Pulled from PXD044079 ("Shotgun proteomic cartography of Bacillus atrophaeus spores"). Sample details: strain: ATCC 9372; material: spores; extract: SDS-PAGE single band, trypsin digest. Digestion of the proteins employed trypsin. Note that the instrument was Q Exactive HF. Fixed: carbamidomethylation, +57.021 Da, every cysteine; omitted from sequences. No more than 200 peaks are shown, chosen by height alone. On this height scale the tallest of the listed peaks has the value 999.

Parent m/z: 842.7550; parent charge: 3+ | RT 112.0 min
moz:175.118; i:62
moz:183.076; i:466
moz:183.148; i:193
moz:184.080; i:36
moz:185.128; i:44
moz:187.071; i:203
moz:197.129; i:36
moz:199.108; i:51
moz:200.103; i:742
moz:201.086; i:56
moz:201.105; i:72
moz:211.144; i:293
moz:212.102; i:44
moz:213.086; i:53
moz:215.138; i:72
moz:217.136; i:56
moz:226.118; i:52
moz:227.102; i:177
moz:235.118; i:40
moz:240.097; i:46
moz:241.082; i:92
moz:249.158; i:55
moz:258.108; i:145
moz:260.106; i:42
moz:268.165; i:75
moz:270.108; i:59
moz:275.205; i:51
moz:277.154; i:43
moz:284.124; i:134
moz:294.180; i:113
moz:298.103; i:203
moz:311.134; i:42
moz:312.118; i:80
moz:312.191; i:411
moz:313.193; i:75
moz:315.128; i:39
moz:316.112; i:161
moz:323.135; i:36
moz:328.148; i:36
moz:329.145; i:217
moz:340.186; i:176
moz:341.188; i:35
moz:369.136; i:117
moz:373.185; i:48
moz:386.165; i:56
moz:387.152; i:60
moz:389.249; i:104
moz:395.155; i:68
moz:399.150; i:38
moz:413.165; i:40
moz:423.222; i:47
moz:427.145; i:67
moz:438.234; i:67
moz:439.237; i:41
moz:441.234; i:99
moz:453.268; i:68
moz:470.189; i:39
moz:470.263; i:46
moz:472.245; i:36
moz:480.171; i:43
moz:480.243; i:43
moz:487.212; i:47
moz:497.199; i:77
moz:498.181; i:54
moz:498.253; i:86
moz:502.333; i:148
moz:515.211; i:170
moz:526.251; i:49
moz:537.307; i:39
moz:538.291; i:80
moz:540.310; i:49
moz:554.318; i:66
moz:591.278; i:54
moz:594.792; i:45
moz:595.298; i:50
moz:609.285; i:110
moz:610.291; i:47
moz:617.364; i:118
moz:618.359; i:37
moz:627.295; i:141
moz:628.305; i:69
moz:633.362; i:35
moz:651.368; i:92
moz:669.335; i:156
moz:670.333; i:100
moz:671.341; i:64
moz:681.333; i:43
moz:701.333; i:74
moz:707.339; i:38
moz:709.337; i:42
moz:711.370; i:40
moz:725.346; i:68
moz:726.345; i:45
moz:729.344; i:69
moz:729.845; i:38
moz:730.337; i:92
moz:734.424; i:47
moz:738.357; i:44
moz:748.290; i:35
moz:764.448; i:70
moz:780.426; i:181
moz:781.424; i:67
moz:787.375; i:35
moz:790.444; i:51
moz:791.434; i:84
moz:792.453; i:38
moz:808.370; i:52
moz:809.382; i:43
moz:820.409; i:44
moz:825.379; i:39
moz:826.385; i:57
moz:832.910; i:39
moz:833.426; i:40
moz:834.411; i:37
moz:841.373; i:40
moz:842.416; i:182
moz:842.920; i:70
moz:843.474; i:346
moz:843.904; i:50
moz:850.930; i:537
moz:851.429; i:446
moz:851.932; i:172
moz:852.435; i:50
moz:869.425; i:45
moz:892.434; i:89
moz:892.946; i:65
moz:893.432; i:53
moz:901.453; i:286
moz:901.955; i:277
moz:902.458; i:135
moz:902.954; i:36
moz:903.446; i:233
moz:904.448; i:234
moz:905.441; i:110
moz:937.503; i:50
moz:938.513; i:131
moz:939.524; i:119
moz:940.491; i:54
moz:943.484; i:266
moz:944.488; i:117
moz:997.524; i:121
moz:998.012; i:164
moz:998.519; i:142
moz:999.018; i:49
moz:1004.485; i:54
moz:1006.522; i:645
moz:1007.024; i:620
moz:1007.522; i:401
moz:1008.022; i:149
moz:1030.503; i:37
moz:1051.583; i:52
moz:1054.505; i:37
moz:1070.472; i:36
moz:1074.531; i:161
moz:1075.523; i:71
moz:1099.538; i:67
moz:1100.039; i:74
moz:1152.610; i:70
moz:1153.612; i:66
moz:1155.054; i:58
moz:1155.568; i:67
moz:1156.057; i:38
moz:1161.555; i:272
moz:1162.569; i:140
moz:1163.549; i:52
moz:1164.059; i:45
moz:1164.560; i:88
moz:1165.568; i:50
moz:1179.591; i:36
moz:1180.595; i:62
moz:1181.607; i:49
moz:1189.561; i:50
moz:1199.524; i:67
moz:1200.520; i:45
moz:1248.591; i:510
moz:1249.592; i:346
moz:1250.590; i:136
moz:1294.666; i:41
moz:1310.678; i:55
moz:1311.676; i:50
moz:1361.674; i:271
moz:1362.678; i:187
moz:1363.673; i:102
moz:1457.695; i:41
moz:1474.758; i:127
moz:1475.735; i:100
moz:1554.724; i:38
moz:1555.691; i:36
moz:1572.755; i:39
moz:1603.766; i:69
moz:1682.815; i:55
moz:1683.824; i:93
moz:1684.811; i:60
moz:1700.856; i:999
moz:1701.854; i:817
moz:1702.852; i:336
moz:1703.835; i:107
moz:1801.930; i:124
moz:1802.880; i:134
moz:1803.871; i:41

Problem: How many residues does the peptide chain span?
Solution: 22 residues long.

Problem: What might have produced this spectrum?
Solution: AQEGEPLTPELLSSMYYDLNKK [99%]

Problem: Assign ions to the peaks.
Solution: 1700.856 -> y14, 1701.854 -> y14+i, 200.103 -> b2, 1006.522 -> y17^2, 1007.024 -> y17^2+i, 850.930 -> y14^2, 1248.591 -> y10, 183.076 -> b2-NH3, 851.429 -> y14^2+i, 312.191 -> int. PLT, 1007.522 -> y17^2+2i, 1249.592 -> y10+i, 1702.852 -> y14+2i, 211.144 -> int. PL, 901.453 -> y15^2, 901.955 -> y15^2+i, 1161.555 -> y9, 1361.674 -> y11, 943.484 -> y7, 329.145 -> b3, 298.103 -> int. EGE-H2O, 187.071 -> int. EG, 183.148 -> int. PL-CO, 1362.678 -> y11+i, 780.426 -> y6, 227.102 -> int. EP, 340.186 -> int. EPL, 851.932 -> y14^2+2i, 515.211 -> b5, 998.012 -> y17-NH3^2, 1074.531 -> y8, 316.112 -> int. EGE, 1008.022 -> y17^2+3i, 502.333 -> y4, 258.108 -> int. QE, 998.519 -> y17-NH3^2+i, 1162.569 -> y9+i, 1250.590 -> y10+2i, 902.458 -> y15^2+2i, 284.124 -> int. GEP, 1474.758 -> y12, 997.524 -> y17-H2O^2, 617.364 -> y5, 369.136 -> b4-NH3, 944.488 -> y7+i, 294.180 -> int. PLT-H2O, 389.249 -> y3, 1363.673 -> y11+2i, 441.234 -> int. EPLT, 1683.824 -> y14-NH3, 651.368 -> int. PLTPEL, 892.434 -> y15-H2O^2, 312.118 -> b3-NH3, 497.199 -> b5-H2O, 313.193 -> int. PLT+i, 1100.039 -> y19^2+i, 201.105 -> b2+i, 215.138 -> int. LT, 725.346 -> b7, 453.268 -> int. PELL, 781.424 -> y6+i, 1099.538 -> y19^2, 1155.054 -> y20-H2O^2, 826.385 -> b8, 386.165 -> b4, 498.181 -> b5-NH3, 808.370 -> b8-H2O, 275.205 -> y2, 199.108 -> int. TP, 852.435 -> y14^2+3i, 999.018 -> y17-NH3^2+2i, 487.212 -> a5, 240.097 -> int. QE-H2O, 726.345 -> b7+i, 681.333 -> y11^2, 311.134 -> b3-H2O, 413.165 -> int. EGEP, 315.128 -> int. QEG, 707.339 -> b7-H2O, 184.080 -> b2-NH3+i, 197.129 -> int. LT-H2O, 328.148 -> int. TPE, 902.954 -> y15^2+3i, 472.245 -> y7^2, 341.188 -> int. EPL+i